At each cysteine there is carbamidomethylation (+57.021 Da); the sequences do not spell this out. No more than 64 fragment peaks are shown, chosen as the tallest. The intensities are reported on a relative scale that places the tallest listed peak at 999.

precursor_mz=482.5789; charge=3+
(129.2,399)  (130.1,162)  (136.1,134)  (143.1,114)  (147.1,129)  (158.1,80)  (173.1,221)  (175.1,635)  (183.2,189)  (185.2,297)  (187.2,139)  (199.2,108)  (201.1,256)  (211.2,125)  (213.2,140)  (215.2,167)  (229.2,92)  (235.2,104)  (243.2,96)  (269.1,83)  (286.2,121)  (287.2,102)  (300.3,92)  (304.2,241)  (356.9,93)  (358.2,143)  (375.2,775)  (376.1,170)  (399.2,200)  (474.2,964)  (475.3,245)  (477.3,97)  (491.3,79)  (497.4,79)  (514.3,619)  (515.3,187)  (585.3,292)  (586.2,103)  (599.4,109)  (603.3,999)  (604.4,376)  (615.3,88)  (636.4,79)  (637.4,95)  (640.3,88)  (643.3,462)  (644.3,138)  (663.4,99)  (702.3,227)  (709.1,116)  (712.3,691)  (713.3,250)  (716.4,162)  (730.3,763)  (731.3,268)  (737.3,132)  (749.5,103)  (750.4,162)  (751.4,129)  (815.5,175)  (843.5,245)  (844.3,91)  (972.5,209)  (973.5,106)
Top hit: RELDESLQ[+0.9840]VAER [0.99]
Chemical formula: C59H100N18O24; Measured neutral mass: 1444.715 Da
Interpreted peaks: 129.2 = a1, 158.1 = y1-NH3, 175.1 = y1, 269.1 = b2-NH3, 286.2 = b2 or y2-H2O, 304.2 = y2, 375.2 = y3, 376.1 = y3 iso1, 399.2 = b3, 474.2 = y4, 475.3 = y4 iso1, 497.4 = b4-NH3, 514.3 = b4, 515.3 = b4 iso1, 585.3 = y5-H2O, 586.2 = y5-H2O iso1, 603.3 = y5, 604.4 = y5 iso1, 615.3 = a5, 643.3 = b5, 644.3 = b5 iso1, 712.3 = b6-H2O, 713.3 = b6-H2O iso1, 716.4 = y6, 730.3 = b6, 731.3 = b6 iso1, 843.5 = b7, 844.3 = b7 iso1, 972.5 = b8, 973.5 = b8 iso1

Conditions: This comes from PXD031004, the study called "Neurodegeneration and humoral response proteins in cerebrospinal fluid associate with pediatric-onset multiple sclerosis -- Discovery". The sample under study is from Homo sapiens. Peptides were generated by digestion with trypsin. Spectrometer: Orbitrap Fusion. Expect fragment mass errors of up to 0.5 m/z.